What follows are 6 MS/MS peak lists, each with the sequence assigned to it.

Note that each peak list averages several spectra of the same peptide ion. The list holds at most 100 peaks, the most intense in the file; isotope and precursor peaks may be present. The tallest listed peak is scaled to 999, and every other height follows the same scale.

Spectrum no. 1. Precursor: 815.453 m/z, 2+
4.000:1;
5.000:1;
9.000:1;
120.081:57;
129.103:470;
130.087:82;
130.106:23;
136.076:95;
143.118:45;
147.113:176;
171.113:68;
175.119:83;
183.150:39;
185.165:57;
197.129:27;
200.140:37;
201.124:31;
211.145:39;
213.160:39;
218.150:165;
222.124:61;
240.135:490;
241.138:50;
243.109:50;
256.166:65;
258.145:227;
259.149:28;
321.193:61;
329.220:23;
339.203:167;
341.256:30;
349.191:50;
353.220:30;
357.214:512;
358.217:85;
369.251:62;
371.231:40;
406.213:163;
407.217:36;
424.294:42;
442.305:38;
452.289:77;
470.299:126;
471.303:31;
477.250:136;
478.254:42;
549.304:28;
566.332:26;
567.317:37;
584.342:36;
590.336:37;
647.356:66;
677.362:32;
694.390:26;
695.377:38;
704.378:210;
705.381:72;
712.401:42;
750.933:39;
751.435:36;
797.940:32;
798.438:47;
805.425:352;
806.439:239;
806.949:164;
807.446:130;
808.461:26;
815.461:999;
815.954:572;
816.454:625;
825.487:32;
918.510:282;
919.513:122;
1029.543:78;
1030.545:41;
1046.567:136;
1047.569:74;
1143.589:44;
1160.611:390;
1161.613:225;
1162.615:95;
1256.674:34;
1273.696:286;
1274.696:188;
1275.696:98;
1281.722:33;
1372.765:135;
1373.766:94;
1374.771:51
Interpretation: EKVINQLTGGLAGMAK (prob. 99%)
Bonds covered: 15 of 15
Labelled peaks:
129.103 y1-H2O
130.087 y1-NH3
130.106 y1-H2O 13C
143.118 internal GL-CO
147.113 y1
171.113 internal GL
185.165 internal VI-CO
200.140 y2-H2O
201.124 y2-NH3
213.160 internal VI
218.150 y2
240.135 b2-H2O
241.138 b2-H2O 13C
243.109 internal NQ
258.145 b2
259.149 b2 13C
329.220 a3
339.203 b3-H2O
341.256 internal KVI
349.191 y3
357.214 b3
358.217 b3 13C
406.213 y4
407.217 y4 13C
442.305 a4
452.289 b4-H2O
470.299 b4
471.303 b4 13C
477.250 y5
478.254 y5 13C
566.332 b5-H2O
567.317 b5-NH3
584.342 b5
590.336 y6
647.356 y7
694.390 b6-H2O
695.377 b6-NH3
704.378 y8
705.381 y8 13C
712.401 b6
750.933 y15 2+
751.435 y15 2+ 13C
805.425 y9
806.439 y9 13C
807.446 y9 13C2
808.461 b7-NH3
815.461 prec 2+
815.954 prec 2+ 13C
816.454 prec 2+ 13C2
825.487 b7
918.510 y10
919.513 y10 13C
1029.543 y11-NH3
1030.545 y11-NH3 13C
1046.567 y11
1047.569 y11 13C
1143.589 y12-NH3
1160.611 y12
1161.613 y12 13C
1162.615 y12 13C2
1256.674 y13-NH3
1273.696 y13
1274.696 y13 13C
1275.696 y13 13C2
1281.722 b13
1372.765 y14
1373.766 y14 13C
1374.771 y14 13C2

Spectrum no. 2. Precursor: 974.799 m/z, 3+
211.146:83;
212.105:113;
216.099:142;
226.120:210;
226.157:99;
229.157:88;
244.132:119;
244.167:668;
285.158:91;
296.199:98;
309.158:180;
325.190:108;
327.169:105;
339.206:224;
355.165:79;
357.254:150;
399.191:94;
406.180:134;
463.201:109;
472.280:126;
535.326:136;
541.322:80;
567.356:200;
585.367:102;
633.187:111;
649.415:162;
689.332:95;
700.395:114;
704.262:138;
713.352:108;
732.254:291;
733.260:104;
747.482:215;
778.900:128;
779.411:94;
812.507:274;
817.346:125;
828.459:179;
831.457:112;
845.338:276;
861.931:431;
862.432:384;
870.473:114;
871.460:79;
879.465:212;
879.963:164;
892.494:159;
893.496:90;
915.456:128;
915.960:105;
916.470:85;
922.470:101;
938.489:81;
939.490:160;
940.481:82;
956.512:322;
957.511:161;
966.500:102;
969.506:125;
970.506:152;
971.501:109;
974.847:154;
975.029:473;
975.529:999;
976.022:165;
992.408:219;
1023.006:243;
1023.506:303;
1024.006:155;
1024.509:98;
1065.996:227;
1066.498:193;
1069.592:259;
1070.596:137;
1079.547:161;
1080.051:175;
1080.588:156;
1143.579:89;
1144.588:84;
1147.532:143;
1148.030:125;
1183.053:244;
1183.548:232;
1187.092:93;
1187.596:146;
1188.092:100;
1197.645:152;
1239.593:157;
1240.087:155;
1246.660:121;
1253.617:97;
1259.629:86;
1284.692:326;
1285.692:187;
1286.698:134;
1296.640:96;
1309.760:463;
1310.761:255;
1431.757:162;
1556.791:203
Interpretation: E(pyro)FFGSSQLSQFMDQNNPLSEITHKR (prob. 90%)
Bonds covered: 8 of 24
Labelled peaks:
406.180 b3
463.201 b4
541.322 y4
915.456 y15 2+
915.960 y15 2+ 13C
916.470 y15 2+ 13C2
1023.006 y17 2+
1023.506 y17 2+ 13C
1024.006 y17 2+ 13C2
1024.509 y17 2+ 13C3
1079.547 y18 2+
1080.051 y18 2+ 13C
1143.579 y19 2+
1187.092 y20 2+
1187.596 y20 2+ 13C
1188.092 y20 2+ 13C2

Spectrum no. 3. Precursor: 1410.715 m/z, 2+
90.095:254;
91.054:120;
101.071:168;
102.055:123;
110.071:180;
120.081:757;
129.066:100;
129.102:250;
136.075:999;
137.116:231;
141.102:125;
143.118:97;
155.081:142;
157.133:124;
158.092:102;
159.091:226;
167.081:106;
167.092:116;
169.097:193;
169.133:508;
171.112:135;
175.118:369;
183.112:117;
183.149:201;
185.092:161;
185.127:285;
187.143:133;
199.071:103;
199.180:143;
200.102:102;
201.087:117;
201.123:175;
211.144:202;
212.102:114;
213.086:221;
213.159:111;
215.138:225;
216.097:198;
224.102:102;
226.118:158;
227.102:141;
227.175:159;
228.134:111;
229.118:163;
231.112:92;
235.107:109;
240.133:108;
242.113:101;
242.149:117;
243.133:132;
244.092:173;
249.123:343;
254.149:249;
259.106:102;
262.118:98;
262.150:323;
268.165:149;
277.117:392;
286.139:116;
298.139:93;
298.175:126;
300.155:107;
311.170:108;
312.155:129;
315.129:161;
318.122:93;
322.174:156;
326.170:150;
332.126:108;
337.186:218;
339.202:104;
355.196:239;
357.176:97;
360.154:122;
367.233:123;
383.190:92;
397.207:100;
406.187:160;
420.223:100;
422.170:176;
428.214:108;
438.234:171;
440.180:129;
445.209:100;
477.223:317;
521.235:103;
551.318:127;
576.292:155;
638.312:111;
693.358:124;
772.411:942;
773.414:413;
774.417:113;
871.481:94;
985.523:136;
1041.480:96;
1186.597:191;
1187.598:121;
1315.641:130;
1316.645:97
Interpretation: EFYAPVGTTLLEALESNNVPVVAAC(cam)R (prob. 90%)
Bonds covered: 11 of 25
Labelled peaks:
102.055 a1
120.081 immonium F
136.075 immonium Y
158.092 y1-NH3
175.118 y1
242.149 internal VAA
249.123 a2
254.149 internal PVG
259.106 b2-H2O
268.165 internal APV
277.117 b2
311.170 internal NVP
318.122 y2-NH3
355.196 internal PVGT
367.233 internal PVVA
406.187 y3
422.170 b3-H2O
440.180 b3
477.223 y4
576.292 y5
772.411 y7
773.414 y7 13C
774.417 y7 13C2
871.481 y8
985.523 y9
1186.597 y11
1187.598 y11 13C
1315.641 y12
1316.645 y12 13C

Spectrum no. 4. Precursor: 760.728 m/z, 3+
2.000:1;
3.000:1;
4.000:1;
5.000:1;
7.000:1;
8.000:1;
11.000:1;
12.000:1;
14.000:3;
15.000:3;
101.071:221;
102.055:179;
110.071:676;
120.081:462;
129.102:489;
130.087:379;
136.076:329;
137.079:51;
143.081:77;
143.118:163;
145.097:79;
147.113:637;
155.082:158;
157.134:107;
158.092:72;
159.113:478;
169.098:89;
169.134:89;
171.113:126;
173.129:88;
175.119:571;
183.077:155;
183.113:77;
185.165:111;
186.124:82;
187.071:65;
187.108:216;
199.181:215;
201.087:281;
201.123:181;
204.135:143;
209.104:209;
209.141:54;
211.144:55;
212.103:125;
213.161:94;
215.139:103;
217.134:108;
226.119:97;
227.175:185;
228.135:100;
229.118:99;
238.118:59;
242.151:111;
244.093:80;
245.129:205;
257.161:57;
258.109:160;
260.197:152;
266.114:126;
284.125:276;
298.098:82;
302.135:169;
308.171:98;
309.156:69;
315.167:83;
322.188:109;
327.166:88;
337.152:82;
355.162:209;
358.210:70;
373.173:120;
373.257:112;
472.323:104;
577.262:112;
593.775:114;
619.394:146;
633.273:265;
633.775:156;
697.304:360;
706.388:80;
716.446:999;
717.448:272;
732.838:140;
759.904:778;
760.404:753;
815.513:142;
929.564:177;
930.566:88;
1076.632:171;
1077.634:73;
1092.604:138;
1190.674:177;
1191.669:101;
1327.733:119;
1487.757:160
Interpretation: EATAIAHVC(cam)HNFNVPFVVVR (prob. 99%)
Bonds covered: 14 of 19
Labelled peaks:
102.055 a1
110.071 immonium H
120.081 immonium F
158.092 y1-NH3
175.119 y1
183.077 b2-H2O
201.087 b2
257.161 y2-NH3
284.125 b3-H2O
302.135 b3
308.171 internal AHV
322.188 internal IAH
355.162 b4-H2O
373.173 b4
373.257 y3
472.323 y4
593.775 b11-H2O 2+
619.394 y5
716.446 y6
717.448 y6 13C
815.513 y7
929.564 y8
930.566 y8 13C
1076.632 y9
1077.634 y9 13C
1190.674 y10
1191.669 y10 13C
1327.733 y11
1487.757 y12

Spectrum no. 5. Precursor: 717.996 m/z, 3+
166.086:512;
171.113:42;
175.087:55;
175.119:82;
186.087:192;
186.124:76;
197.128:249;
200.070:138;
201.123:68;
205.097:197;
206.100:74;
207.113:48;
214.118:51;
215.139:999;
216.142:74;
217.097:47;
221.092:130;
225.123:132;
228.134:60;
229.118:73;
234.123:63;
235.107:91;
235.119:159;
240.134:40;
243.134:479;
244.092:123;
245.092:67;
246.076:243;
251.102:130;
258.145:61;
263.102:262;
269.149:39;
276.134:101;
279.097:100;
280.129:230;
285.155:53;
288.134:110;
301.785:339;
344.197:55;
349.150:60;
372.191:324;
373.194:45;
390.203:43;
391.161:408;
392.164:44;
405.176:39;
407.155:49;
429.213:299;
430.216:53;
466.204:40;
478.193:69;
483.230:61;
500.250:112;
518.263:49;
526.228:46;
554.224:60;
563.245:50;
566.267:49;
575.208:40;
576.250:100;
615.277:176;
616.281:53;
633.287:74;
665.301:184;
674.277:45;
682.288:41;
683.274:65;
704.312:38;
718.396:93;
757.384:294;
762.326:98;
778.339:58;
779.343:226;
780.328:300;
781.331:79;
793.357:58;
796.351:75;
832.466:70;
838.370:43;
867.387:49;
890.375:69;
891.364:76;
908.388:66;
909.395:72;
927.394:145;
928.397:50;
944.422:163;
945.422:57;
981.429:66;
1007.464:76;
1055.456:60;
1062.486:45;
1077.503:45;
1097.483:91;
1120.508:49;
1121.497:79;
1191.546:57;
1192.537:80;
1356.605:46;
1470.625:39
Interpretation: ELFGADYANVQPHSGSQANF (prob. 99%)
Bonds covered: 10 of 19
Labelled peaks:
166.086 y1
186.087 internal AN
186.124 internal NV-CO
205.097 internal FG
206.100 internal FG 13C
207.113 internal YA-CO
214.118 internal NV
215.139 a2
216.142 a2 13C
225.123 b2-H2O
228.134 internal VQ
235.107 internal YA
235.119 internal PH
243.134 b2
244.092 internal GAD
251.102 internal DY-CO
263.102 y2-NH3
276.134 internal FGA
279.097 internal DY
280.129 y2
285.155 internal ANV
349.150 internal YAN
372.191 b3-H2O
373.194 b3-H2O 13C
390.203 b3
391.161 internal FGAD
392.164 internal FGAD 13C
407.155 internal GADY
429.213 b4-H2O
430.216 b4-H2O 13C
466.204 internal PHSGS
500.250 b5-H2O
518.263 b5
615.277 b6-H2O
616.281 b6-H2O 13C
633.287 b6
778.339 b7-H2O
796.351 b7
867.387 b8
927.394 y9-NH3
928.397 y9-NH3 13C
944.422 y9
945.422 y9 13C
981.429 b9
1055.456 y10-NH3
1062.486 b10-H2O

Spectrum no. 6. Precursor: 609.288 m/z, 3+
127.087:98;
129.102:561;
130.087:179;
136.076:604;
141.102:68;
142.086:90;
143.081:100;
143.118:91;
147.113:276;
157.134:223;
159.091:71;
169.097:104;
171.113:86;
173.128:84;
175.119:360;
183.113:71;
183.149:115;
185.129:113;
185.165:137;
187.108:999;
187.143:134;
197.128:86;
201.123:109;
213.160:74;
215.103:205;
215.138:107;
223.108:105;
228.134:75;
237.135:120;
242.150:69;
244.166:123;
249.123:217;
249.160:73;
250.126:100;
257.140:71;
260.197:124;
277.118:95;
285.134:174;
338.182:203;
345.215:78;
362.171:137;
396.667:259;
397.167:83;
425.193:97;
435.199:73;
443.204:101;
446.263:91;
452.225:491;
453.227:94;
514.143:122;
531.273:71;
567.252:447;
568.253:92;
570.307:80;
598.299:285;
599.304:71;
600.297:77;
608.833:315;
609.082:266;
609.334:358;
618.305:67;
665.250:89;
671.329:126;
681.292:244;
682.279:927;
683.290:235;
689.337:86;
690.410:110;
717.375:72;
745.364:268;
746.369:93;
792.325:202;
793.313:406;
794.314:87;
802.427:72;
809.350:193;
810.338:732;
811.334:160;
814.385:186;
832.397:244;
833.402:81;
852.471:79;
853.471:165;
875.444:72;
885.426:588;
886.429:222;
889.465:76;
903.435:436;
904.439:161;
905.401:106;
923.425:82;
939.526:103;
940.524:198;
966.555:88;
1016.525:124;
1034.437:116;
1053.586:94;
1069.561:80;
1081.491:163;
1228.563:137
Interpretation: DVFVHFSAIQN(deam)DNYR (prob. 99%)
Bonds covered: 12 of 14
Labelled peaks:
136.076 immonium Y
157.134 internal AI-CO
175.119 y1
185.129 internal AI
187.108 a2
215.103 b2
237.135 internal VH
242.150 internal IQ
257.140 internal HF-CO
285.134 internal HF
338.182 y2
362.171 b3
396.667 y6-H2O 2+
397.167 y6-H2O 2+ 13C
435.199 y3-NH3
443.204 internal HFSA
452.225 y3
453.227 y3 13C
531.273 internal FVHF
567.252 y4
568.253 y4 13C
570.307 a5
598.299 b5
599.304 b5 13C
665.250 y5-NH3
682.279 y5
683.290 y5 13C
717.375 a6
745.364 b6
746.369 b6 13C
792.325 y6-H2O
793.313 y6-NH3
794.314 y6-NH3 13C
810.338 y6
811.334 y6 13C
814.385 b7-H2O
832.397 b7
833.402 b7 13C
875.444 a8
885.426 b8-H2O
886.429 b8-H2O 13C
903.435 b8
904.439 b8 13C
923.425 y7
1016.525 b9
1081.491 y9
1228.563 y10

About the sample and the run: Sample organism: Escherichia coli. Ions fragmented via HCD.